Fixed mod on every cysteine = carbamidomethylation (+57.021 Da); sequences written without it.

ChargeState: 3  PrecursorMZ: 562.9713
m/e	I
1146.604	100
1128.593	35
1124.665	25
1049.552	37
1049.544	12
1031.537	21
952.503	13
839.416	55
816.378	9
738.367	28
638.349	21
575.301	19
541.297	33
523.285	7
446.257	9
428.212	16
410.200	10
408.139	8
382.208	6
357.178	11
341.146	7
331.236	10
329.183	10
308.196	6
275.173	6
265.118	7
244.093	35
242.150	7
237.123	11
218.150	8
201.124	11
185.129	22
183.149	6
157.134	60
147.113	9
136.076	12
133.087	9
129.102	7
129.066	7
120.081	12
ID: ALGADLPPLTYEDLAK
Reliability: 0.99
Competing matches: none close
Precursor mass error: +2.6 ppm
Bonds covered: 13 of 15
From protein: Eburicol 14-alpha-demethylase (SMACR_05737, A0A8S8ZRW9)
Assignments:
- int. GA, 129.07
- y1-H2O, 129.10
- imm Y, 136.08
- y1, 147.11
- a2, 157.13
- b2, 185.13
- y2-NH3, 201.12
- y2, 218.15
- int. TY-CO, 237.12
- b3, 242.15
- int. GAD, 244.09
- int. TY, 265.12
- int. LPP, 308.20
- y3, 331.24
- int. LGAD, 357.18
- int. YED, 408.14
- b5-H2O, 410.20
- b5, 428.21
- y4, 446.26
- b6-H2O, 523.29
- b6, 541.30
- y5, 575.30
- b7, 638.35
- y6, 738.37
- y7, 839.42
- y8, 952.50
- y9-H2O, 1031.54
- y9, 1049.55
- y10-H2O, 1128.59
- y10, 1146.60

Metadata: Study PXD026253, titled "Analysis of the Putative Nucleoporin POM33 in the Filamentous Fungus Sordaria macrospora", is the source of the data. The material is from Sordaria macrospora. Recorded for this sample: material: mycelium; medium: biomalt maize medium (BMM), liquid; time: 3 days growth; extract: anti-TagRFP-T pulldown, in-gel tryptic digest. The proteins were cleaved with trypsin. Which instrument? Q Exactive HF. Multiply charged fragments may be listed at their singly charged m/z, since the data were charge-deconvoluted.